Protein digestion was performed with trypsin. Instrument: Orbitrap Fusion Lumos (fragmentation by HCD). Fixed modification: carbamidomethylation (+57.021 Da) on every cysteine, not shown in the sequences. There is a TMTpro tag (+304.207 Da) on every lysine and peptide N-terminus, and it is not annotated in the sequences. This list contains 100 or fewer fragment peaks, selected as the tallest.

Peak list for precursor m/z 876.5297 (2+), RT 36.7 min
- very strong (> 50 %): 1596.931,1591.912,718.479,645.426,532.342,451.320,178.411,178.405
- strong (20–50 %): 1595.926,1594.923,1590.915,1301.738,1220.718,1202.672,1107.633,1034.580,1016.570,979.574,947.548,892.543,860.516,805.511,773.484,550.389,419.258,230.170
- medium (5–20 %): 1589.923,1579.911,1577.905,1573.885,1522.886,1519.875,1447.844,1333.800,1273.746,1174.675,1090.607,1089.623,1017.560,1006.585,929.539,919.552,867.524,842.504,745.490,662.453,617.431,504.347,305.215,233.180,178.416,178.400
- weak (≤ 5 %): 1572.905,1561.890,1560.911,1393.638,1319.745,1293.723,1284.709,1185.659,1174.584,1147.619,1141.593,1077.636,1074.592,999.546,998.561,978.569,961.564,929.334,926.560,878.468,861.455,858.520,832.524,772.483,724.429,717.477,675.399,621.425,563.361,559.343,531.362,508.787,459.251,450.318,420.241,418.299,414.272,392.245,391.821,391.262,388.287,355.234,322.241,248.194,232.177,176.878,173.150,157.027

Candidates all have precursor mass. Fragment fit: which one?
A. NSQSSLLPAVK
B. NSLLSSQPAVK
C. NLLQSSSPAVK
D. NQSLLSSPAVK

Answer: C (NLLQSSSPAVK). Looking at matched b and y ions, we get 9 for A, 9 for B, 19 for C and 13 for D.

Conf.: 0.99
Ion assignments: 305.215 tag ion; 355.234 int(LLQ); 391.262 a1; 419.258 b1; 451.320 y1; 504.347 a2; 532.342 b2; 550.389 y2; 617.431 a3; 621.425 y3; 645.426 b3; 718.479 y4; 745.490 a4; 773.484 b4; 805.511 y5; 832.524 a5; 842.504 b5-H2O; 860.516 b5; 867.524 prec-H2O(2+); 892.543 y6; 919.552 a6; 929.539 b6-H2O; 947.548 b6; 961.564 y7-H2O; 979.574 y7; 1006.585 a7; 1016.570 b7-H2O; 1017.560 b7-NH3; 1034.580 b7; 1089.623 y8-H2O; 1090.607 y8-NH3; 1107.633 y8; 1174.675 a9; 1202.672 b9; 1220.718 y9; 1273.746 a10; 1284.709 b10-NH3; 1301.738 b10; 1333.800 y10